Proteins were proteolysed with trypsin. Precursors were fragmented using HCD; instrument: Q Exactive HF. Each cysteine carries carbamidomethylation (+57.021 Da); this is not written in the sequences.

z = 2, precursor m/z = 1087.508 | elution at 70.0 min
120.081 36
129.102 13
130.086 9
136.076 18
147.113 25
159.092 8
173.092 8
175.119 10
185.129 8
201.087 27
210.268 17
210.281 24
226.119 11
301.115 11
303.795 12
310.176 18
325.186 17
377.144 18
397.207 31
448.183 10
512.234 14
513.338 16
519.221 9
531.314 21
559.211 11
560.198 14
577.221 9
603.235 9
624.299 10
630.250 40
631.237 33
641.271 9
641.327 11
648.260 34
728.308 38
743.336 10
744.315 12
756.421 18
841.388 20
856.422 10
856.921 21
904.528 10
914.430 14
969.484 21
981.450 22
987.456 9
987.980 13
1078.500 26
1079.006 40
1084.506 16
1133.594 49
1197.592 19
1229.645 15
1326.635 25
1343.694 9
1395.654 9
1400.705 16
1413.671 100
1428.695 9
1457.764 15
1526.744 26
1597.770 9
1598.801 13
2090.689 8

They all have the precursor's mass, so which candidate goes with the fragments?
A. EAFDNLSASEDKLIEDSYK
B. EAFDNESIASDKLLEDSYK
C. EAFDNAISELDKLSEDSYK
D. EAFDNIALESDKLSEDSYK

C, peptide EAFDNAISELDKLSEDSYK.

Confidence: 99%
Fragment assignments: 120.081 imm F, 129.102 y1-H2O, 130.086 y1-NH3, 136.076 imm Y, 147.113 y1, 173.092 a2, 185.129 internal AI, 201.087 b2, 301.115 internal DNA, 310.176 y2, 377.144 internal FDN, 397.207 y3, 448.183 internal AFDN, 512.234 y4, 559.211 b5-H2O, 560.198 b5-NH3, 577.221 b5, 630.250 b6-H2O, 631.237 b6-NH3, 641.271 y5, 648.260 b6, 728.308 y6, 743.336 b7-H2O, 744.315 b7-NH3, 841.388 y7, 856.422 y15(2+), 969.484 y8, 987.456 y17(2+), 1078.500 p-H2O(2+), 1079.006 p-NH3(2+), 1084.506 y9, 1197.592 y10, 1326.635 y11, 1395.654 y12-H2O, 1413.671 y12, 1428.695 b13-H2O, 1526.744 y13, 1597.770 y14